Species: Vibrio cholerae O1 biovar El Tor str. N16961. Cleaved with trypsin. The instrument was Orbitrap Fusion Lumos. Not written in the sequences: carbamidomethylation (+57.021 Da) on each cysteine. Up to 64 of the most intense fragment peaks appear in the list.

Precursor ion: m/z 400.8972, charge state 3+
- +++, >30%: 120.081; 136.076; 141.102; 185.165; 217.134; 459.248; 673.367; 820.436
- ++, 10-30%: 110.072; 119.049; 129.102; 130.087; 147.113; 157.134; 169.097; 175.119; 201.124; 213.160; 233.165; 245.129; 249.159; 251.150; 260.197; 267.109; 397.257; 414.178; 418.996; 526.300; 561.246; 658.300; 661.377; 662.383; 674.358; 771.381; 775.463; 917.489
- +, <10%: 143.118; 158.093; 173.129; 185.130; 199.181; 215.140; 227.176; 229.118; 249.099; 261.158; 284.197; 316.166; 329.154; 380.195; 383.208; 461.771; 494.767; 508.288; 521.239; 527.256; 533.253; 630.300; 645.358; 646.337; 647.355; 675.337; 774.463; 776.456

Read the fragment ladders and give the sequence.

Neutral mass 1199.670 Da (precursor m/z 400.8972, 3+).

Here is the y series, read from the C-terminus and starting from water plus a proton (19.018):
y1 147.113: +128.095 = K
y2 260.197: +113.084 = L/I
y3 397.257: +137.060 = H
y4 526.300: +129.043 = E
y5 673.367: +147.067 = F
y6 820.436: +147.069 = F
y7 917.489: +97.053 = P
Gap between the last y ion and the whole peptide (MH+): 283.19 = residues not identified by this step

b series (read from the N-terminus; start 1.007, a proton):
b2 213.160: +212.153 = maybe L/I + V; order not shown
b3 284.197: +71.037 = A

The steps fix <212.153>APFFEHLK, where a mass stands for residues that they leave open. L = Leu or Ile.

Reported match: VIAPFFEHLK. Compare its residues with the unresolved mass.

VI weighs 212.152, for the gap of 212.153.
Its calculated mass is 1199.670 Da, and the precursor gives 1199.670.

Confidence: 99%
Ions assigned:
y1: 147.113
y2: 260.197
y3: 397.257
y4: 526.300
y5: 673.367
y6: 820.436
y7: 917.489
y7++: 459.248
y8++: 494.767
b2: 213.160
b3: 284.197
y1-H2O: 129.102
y1-NH3: 130.087
y4-H2O: 508.288
a2: 185.165
int(AP-CO): 141.102
int(IA-CO): 157.134
int(AP): 169.097
int(IA): 185.130
int(PF-CO): 217.134
int(PF): 245.129
int(EH-H2O): 249.099
int(HL): 251.150
int(EH): 267.109
int(APF): 316.166
int(EHL): 380.195
int(FEH): 414.178
int(PFFE): 521.239
int(FFEH): 561.246
int(PFFEH): 658.300
int(PFFEHL): 771.381
immonium H: 110.072
immonium F: 120.081